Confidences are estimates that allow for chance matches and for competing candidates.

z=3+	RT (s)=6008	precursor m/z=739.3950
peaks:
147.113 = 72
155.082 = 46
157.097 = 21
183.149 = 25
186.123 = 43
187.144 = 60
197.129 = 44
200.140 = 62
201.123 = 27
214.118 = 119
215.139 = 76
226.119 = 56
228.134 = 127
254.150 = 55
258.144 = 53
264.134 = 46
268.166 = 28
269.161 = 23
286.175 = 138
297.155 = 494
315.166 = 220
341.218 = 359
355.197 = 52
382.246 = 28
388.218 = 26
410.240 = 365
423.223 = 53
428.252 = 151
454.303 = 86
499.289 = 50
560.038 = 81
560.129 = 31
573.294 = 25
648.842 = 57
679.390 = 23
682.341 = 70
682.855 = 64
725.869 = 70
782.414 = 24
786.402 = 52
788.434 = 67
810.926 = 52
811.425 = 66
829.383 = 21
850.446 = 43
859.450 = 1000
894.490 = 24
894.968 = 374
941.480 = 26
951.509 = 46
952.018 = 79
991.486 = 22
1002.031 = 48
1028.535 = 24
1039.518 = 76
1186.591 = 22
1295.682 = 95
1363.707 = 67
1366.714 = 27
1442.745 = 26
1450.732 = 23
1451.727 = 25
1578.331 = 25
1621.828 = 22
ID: (carb)-GLTLAPGLSPARPLFGSDFEK
Assignment confidence: firm, 99%
Mods: carbamylation on the N-terminus; Elemental formula: C101H158N26O30; Error: -0.2 ppm; From protein: Interferon regulatory factor 2-binding protein 1 (IRF2BP1, Q8IU81); Location: 178-198
Interpreted peaks:
147.113 → y1
155.082 → int(PG)
186.123 → a2
187.144 → int(LT-CO)
197.129 → int(LT-H2O)
201.123 → int(LS)
214.118 → b2
215.139 → int(LT)
226.119 → int(APG)
258.144 → y2-H2O
268.166 → int(PGL)
286.175 → int(TLA)
297.155 → b3-H2O
315.166 → b3
355.197 → int(PGLS)
410.240 → b4-H2O
423.223 → y3
428.252 → b4
499.289 → b5
725.869 → y13²⁺
782.414 → y14²⁺
810.926 → y15²⁺
811.425 → y15²⁺+i
829.383 → y7
850.446 → y16-H2O²⁺
859.450 → y16²⁺
894.968 → y17²⁺
951.509 → y18²⁺
952.018 → y18²⁺+i
1002.031 → y19²⁺
1039.518 → y9
1363.707 → y12
1450.732 → y13
1451.727 → y13+i

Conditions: Sample origin: Homo sapiens. Urea lysis, TCEP/iodoacetamide, Lys-C then trypsin digestion, C18 desalting, hSAX fractionation pooled into 4 fractions; nanoLC C18 50 cm, 220 min gradient, Q Exactive Top10 HCD, label-free quantification. Sample conditions: strain: NB4; material: cells; medium: RPMI-1640; method: label-free nanoLC-MS/MS, Q Exactive, Top10 HCD. Protein digestion was performed with trypsin. Note that fragmentation was by HCD.